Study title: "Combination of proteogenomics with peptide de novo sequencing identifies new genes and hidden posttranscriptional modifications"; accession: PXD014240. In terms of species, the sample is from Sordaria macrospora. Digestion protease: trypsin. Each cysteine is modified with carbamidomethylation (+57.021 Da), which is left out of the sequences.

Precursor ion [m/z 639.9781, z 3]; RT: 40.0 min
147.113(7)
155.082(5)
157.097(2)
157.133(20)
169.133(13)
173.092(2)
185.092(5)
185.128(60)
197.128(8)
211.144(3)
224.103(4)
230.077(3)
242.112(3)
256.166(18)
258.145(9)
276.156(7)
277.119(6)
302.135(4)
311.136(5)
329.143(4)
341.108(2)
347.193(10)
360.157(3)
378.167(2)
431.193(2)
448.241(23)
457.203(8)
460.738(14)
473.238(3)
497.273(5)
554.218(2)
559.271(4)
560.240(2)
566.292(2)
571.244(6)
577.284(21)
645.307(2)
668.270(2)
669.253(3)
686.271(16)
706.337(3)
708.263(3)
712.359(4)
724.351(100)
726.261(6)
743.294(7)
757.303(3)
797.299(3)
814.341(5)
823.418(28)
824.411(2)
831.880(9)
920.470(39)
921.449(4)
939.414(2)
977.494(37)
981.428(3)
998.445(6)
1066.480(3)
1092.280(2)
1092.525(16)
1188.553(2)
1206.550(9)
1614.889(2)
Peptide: IAAPSGSQNDGPVFETAEK [very high]
Theoretical neutral mass: 1916.9116 Da; Bond coverage: 14 of 18; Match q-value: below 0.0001; Protein match: MGS-like domain-containing protein (SMACR_05730, A0A8S8ZBR0); Taxon: Sordaria macrospora; Neutral mass: 1916.912 Da
What each peak is: {"147.113": "y1", "276.156": "y2", "347.193": "y3", "448.241": "y4", "577.284": "y5", "724.351": "y6", "823.418": "y7", "920.470": "y8", "460.738": "y8 2+", "977.494": "y9", "1092.525": "y10", "1206.550": "y11", "831.880": "y16 2+", "185.128": "b2", "256.166": "b3", "497.273": "b6", "712.359": "b8", "998.445": "b11", "258.145": "y2-H2O", "559.271": "y5-H2O", "706.337": "y6-H2O", "1188.553": "y11-H2O", "566.292": "b7-H2O", "981.428": "b11-NH3", "157.133": "a2", "155.082": "int. GP", "157.097": "int. PS-CO", "169.133": "int. PV-CO", "173.092": "int. TA", "185.092": "int. PS", "197.128": "int. PV", "224.103": "int. PSG-H2O", "230.077": "int. ND", "242.112": "int. PSG", "277.119": "int. FE", "302.135": "int. ETA", "329.143": "int. PSGS", "360.157": "int. FET-H2O", "378.167": "int. FET", "457.203": "int. PSGSQ", "473.238": "int. PVFE", "571.244": "int. PSGSQN"}